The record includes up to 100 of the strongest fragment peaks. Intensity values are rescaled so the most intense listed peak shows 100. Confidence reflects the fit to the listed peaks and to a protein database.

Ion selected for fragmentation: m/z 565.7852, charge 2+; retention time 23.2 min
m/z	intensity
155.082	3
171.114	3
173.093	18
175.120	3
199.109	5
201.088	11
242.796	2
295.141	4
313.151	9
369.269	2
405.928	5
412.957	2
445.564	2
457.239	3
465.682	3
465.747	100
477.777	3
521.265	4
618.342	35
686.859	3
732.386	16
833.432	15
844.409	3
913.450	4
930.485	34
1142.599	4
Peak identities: 175.120 [y1 +R], 618.342 [y5], 732.386 [y6 +N], 833.432 [y7 +T], 930.485 [y8 +P], 465.747 [y8^2], 201.088 [b2 +AE], 521.265 [y9-H2O^2], 173.093 [a2], 171.114 [internal PT-CO], 199.109 [internal PT], 295.141 [internal PTN-H2O], 313.151 [internal PTN]
Peptide call: AEPTNPSKMR [99%]
PTMs: none
Theoretical neutral mass: 1129.5550 Da
Intensity explained: 87%
Source protein: Apoptosis-associated speck-like protein containing a CARD (PYCARD, Q9ULZ3)
Residues: 151-160
Precursor neutral mass: 1129.556 Da
Order taken from the database: A1-E2, P6-M9

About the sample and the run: Biological source: Homo sapiens. Enzyme used for proteolysis: trypsin. Precursor fragmentation: HCD.